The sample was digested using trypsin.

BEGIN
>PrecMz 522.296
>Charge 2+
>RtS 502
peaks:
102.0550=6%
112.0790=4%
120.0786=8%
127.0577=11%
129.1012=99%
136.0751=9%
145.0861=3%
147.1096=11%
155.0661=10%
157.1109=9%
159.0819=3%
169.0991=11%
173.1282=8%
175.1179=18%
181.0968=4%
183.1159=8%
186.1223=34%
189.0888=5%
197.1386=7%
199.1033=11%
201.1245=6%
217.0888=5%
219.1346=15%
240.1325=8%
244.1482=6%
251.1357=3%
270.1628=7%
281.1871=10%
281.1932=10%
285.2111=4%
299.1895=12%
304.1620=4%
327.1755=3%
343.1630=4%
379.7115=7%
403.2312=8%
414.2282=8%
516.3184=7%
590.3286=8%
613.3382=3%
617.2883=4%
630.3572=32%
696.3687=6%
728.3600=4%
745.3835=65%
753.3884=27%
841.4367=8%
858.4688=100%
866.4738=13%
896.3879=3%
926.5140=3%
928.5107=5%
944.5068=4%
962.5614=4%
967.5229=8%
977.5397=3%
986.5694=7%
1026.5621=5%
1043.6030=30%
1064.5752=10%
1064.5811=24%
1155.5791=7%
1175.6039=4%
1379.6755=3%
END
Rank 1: GKLDNLVER (0.99)
Modified residues: none | Elemental formula: C44H78N14O15 | Calculated monoisotopic mass: 1042.5771 Da | Share of listed intensity explained: 41%
Identified fragments:
858.4688	y7
745.3835	y6
186.1223	b2
630.3572	y5
175.1179	y1
169.0991	b2-NH3
281.1932	b3-H2O
403.2312	y3
841.4367	y7-NH3
414.2282	b4
986.5694	y8
516.3184	y4
102.0550	E immonium
304.1620	y2
343.1630	internal LDN
728.3600	y6-NH3
613.3382	y5-NH3
Probable second peptide in the scan: GNISEPTIGYGSNKK, charge 3, m/z 522.27; its peaks: y6 696.3687, y7 753.3884, y8 866.4738, y9 967.5229, y10 1064.5752